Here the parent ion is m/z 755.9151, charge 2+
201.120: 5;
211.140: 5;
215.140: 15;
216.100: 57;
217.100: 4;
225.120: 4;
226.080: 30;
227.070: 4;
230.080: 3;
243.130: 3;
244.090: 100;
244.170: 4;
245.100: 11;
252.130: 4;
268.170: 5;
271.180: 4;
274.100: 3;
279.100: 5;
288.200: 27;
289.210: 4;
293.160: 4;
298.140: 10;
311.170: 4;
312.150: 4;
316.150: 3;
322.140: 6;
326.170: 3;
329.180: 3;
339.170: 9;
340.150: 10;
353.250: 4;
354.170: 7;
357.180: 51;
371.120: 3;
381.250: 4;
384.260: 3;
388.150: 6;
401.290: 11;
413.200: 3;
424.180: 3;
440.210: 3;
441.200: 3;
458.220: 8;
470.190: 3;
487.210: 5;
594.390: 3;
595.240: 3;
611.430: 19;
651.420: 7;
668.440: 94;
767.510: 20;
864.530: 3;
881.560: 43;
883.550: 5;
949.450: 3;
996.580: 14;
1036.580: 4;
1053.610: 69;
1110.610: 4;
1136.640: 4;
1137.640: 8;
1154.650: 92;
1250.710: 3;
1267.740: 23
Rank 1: DQLTEKIHQTGLK
Conf.: very low, 25%
Precursor neutral mass: 1509.816 Da
Peak annotations:
- 244.09: b2
- 1154.65: y10
- 1053.61: y9
- 216.10: a2
- 357.18: b3
- 226.08: b2-H2O
- 1267.74: y11
- 215.14: internal LT
- 340.15: b3-NH3
- 339.17: b3-H2O
- 458.22: b4
- 1137.64: y10-NH3
- 227.07: b2-NH3
- 1136.64: y10-H2O
- 1036.58: y9-NH3
- 441.20: b4-NH3
- 329.18: a3
- 440.21: b4-H2O
- 1250.71: y11-NH3

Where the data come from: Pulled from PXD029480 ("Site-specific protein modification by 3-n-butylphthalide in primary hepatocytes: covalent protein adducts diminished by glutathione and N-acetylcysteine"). Organism(s): Rattus norvegicus. Protease used: trypsin. Recorded on Q Exactive HF-X.